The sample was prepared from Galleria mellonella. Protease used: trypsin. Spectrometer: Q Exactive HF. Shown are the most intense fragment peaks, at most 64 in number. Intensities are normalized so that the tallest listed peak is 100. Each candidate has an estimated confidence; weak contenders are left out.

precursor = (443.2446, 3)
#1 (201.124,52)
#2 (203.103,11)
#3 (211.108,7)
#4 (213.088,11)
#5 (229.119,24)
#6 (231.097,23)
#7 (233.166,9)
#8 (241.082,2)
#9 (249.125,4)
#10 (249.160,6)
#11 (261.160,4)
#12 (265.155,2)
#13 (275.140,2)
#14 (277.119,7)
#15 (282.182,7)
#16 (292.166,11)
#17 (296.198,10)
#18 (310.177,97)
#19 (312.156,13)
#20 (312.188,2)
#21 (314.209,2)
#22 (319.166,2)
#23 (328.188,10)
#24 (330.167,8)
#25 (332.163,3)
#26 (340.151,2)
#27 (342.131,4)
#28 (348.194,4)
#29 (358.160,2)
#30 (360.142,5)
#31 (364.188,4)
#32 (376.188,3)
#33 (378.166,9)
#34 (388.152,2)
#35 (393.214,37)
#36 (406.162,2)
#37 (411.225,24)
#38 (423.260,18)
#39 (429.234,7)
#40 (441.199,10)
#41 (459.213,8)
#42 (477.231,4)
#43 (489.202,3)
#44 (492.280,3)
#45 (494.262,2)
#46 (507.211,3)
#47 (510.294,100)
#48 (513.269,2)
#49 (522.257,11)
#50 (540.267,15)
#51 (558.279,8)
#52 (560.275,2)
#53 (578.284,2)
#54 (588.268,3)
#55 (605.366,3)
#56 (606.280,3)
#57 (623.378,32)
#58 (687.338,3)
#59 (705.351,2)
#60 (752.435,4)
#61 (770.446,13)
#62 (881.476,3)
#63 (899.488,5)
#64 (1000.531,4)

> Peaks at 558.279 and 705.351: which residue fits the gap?
Taking the difference yields 147.072, in agreement with phenylalanine (F), residue mass 147.068.

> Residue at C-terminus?
Lysine, i.e. K.

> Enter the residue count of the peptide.
It contains 11 residues.

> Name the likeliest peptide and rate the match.
EVVTEFLSLYK (high)

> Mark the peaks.
| m/z | ion |
|---|---|
| 310.177 | y2 |
| 423.260 | y3 |
| 510.294 | y4 |
| 623.378 | y5 |
| 770.446 | y6 |
| 899.488 | y7 |
| 1000.531 | y8 |
| 229.119 | b2 |
| 328.188 | b3 |
| 429.234 | b4 |
| 558.279 | b5 |
| 705.351 | b6 |
| 292.166 | y2-H2O |
| 492.280 | y4-H2O |
| 605.366 | y5-H2O |
| 752.435 | y6-H2O |
| 881.476 | y7-H2O |
| 211.108 | b2-H2O |
| 411.225 | b4-H2O |
| 540.267 | b5-H2O |
| 687.338 | b6-H2O |
| 201.124 | a2 |
| 203.103 | int TE-CO |
| 213.088 | int TE-H2O |
| 231.097 | int TE |
| 233.166 | int FL-CO |
| 249.125 | int EF-CO |
| 261.160 | int FL |
| 277.119 | int EF |
| 296.198 | int LSL-H2O |
| 312.156 | int VTE-H2O |
| 314.209 | int LSL |
| 330.167 | int VTE |
| 348.194 | int FLS |
| 364.188 | int SLY |
| 378.166 | int TEF |

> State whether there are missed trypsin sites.
It has none.

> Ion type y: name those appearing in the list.
y2, y3, y4, y5, y6, y7 and y8.